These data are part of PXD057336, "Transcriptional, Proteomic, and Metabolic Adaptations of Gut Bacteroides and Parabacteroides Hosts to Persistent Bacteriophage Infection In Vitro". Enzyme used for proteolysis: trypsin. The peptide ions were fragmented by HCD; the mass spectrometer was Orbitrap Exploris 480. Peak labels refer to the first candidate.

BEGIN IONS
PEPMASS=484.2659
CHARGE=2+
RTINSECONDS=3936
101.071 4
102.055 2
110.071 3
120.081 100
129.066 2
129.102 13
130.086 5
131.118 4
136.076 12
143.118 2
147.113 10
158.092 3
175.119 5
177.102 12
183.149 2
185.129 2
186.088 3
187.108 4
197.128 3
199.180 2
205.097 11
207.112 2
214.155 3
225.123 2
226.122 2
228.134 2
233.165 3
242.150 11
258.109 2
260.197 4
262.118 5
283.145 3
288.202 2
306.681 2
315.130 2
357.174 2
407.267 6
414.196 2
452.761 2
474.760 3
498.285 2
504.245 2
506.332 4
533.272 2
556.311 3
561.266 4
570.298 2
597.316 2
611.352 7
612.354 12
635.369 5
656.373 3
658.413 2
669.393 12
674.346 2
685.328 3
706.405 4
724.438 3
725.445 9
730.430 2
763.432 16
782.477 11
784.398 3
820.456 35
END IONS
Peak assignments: y1 +K = 147.113, y2 +I = 260.197, y3 +F = 407.267, y4 +V = 506.332, y5 +E = 635.369, y7 +GA = 763.432, y8 +G = 820.456, b2 +FG = 205.097, b3 +G = 262.118, b6 +AEV = 561.266, y1-H2O = 129.102, y1-NH3 = 130.086, a2 = 177.102, a6 = 533.272, internal-GA-CO = 101.071, internal-GA = 129.066, internal-GGA = 186.088, internal-GAE = 258.109, internal-GGAE = 315.130, internal-GAEV = 357.174, E immonium = 102.055, F immonium = 120.081
Plausible peptides: {"FGGAEVFIK": "99%"}
PTMs: none | Monoisotopic mass: 966.5175 Da | Matched intensity: 60% | Backbone bonds with an ion: 8 of 8 | Measured neutral mass: 966.517 Da | Order not shown by the fragments: none